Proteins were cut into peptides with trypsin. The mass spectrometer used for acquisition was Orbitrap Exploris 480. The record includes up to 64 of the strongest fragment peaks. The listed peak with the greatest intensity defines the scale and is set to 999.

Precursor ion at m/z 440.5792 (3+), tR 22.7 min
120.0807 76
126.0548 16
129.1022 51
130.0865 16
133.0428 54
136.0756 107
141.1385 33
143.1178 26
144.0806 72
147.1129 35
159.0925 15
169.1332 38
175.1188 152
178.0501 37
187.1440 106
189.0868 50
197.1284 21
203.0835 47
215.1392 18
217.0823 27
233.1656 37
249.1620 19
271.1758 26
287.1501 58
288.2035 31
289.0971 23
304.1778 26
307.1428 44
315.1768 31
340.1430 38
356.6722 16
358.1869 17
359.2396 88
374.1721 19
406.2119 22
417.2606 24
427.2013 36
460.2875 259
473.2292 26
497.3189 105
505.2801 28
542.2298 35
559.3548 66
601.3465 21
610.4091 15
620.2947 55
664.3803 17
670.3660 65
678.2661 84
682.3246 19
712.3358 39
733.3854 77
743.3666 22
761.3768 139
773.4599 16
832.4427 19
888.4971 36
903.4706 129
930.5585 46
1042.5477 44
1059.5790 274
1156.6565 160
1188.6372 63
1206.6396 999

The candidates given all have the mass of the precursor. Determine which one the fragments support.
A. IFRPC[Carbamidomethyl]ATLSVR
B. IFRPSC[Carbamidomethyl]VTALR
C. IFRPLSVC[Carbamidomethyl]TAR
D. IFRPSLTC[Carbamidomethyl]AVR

B: IFRPSC[Carbamidomethyl]VTALR. Matched b and y ions per candidate: 5 for A, 11 for B, 5 for C and 6 for D.

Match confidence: secure
Peak identities: y10 (1206.6396), y9 (1059.5790), y4 (460.2875), y1 (175.1188), b6 (761.3768), y8 (903.4706), y3 (359.2396), a6 (733.3854), immonium F (120.0807), y5 (559.3548), y10-H2O (1188.6372), immonium C(cam) (133.0428), y9-NH3 (1042.5477), a2 (233.1656), y2 (288.2035), y2-NH3 (271.1758), internal FR (304.1778), b3 (417.2606), b6-H2O (743.3666), b5 (601.3465)